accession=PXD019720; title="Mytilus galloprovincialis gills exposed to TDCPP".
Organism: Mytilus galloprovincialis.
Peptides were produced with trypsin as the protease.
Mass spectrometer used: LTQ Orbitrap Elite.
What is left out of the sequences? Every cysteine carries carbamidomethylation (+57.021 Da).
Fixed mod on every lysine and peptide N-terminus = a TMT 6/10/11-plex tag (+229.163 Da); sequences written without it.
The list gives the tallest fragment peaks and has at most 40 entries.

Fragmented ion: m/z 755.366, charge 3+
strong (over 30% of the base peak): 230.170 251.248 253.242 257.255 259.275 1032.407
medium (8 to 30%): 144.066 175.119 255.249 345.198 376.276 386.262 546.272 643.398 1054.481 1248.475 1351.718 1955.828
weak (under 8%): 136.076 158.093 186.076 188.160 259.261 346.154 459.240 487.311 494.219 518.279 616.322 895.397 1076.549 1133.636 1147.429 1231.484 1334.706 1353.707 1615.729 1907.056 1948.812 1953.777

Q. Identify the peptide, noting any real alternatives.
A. DNSLKTDSQYCMGMR 0.99

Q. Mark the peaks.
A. 175.119 (y1) | 494.219 (y4) | 1032.407 (y8) | 1147.429 (y9) | 1248.475 (y10) | 345.198 (b1) | 459.240 (b2) | 546.272 (b3) | 158.093 (y1-NH3) | 346.154 (y3-NH3) | 518.279 (a3) | 136.076 (imm. Y) | 230.170 (tag ion)

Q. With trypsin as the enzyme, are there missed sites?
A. Missed sites: 1, after K5.